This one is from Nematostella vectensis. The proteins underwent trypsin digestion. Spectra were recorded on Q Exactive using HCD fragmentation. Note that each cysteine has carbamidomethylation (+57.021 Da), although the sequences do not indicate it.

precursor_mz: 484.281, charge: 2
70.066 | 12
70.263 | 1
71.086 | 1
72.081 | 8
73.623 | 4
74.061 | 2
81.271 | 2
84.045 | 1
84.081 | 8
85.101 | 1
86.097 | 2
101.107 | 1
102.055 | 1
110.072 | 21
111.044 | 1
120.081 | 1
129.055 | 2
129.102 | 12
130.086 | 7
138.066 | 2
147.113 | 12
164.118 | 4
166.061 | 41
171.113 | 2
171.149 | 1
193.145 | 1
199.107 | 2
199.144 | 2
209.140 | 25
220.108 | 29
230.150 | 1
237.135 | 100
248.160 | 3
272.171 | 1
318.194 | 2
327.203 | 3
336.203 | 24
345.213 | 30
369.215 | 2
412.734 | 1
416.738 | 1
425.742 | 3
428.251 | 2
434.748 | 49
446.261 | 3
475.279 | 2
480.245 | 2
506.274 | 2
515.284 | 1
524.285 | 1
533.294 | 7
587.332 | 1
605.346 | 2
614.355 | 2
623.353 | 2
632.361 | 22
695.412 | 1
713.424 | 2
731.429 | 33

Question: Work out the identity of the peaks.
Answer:
| m/z | ion |
|---|---|
| 70.066 | immonium P |
| 72.081 | immonium V |
| 74.061 | immonium T |
| 84.081 | immonium K-NH3 |
| 101.107 | immonium K |
| 110.072 | immonium H |
| 129.102 | y1-H2O |
| 130.086 | y1-NH3 |
| 147.113 | y1 |
| 171.113 | internal TP-CO |
| 171.149 | internal VV-CO |
| 199.107 | internal TP |
| 199.144 | internal VV |
| 209.140 | a2 |
| 230.150 | y2-H2O |
| 237.135 | b2 |
| 248.160 | y2 |
| 318.194 | b3-H2O |
| 327.203 | y3-H2O |
| 336.203 | b3 |
| 345.213 | y3 |
| 425.742 | y8-H2O²⁺ |
| 428.251 | y4-H2O |
| 434.748 | y8²⁺ |
| 446.261 | y4 |
| 475.279 | precursor-H2O²⁺ |
| 515.284 | y5-H2O |
| 533.294 | y5 |
| 605.346 | b6-H2O |
| 614.355 | y6-H2O |
| 623.353 | b6 |
| 632.361 | y6 |
| 713.424 | y7-H2O |
| 731.429 | y7 |

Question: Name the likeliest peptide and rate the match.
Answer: VHVVSTPTK - very strong, 99%